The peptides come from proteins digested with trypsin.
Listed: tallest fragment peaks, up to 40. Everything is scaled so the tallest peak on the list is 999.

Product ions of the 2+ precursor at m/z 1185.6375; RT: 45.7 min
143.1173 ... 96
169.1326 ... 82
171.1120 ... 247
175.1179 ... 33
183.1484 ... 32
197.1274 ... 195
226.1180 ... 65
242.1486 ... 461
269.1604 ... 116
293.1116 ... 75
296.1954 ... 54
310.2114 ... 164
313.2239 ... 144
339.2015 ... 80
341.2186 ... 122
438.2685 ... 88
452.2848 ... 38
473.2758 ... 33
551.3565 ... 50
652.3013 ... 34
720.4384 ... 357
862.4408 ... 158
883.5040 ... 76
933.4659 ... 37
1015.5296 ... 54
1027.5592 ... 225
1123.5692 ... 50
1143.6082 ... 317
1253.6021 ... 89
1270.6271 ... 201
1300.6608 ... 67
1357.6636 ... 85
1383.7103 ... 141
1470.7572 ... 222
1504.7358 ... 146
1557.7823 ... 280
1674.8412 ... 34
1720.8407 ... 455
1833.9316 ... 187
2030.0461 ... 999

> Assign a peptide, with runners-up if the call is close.
* VAAVPVIYSSLQDGSYPQLLHL	99%

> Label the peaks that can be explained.
a2 = 143.1173, int VP-28 = 169.1326, b2 = 171.1120, int VP = 197.1274, int PQ = 226.1180, b3 = 242.1486, y2 = 269.1604, int VPV = 296.1954, int PVI = 310.2114, a4 = 313.2239, int PQL = 339.2015, b4 = 341.2186, b5 = 438.2685, int PQLL = 452.2848, int PVIY = 473.2758, y6 = 720.4384, y7 = 883.5040, y18^2 = 1015.5296, y9 = 1027.5592, y11-17 = 1253.6021, y11 = 1270.6271, y12 = 1383.7103, y13 = 1470.7572, y14 = 1557.7823, y15 = 1720.8407, y16 = 1833.9316, y18 = 2030.0461

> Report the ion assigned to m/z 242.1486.
The peak at m/z 242.1486 is assigned to b3, which represents the first 3 residues (VAA), charge 1+.

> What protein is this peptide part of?
Sucrose nonfermenting 4-like protein (SNF4, Q944A6), residues 285 to 306 (shared; other genes: 2).

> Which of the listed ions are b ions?
b2, b3, b4 and b5.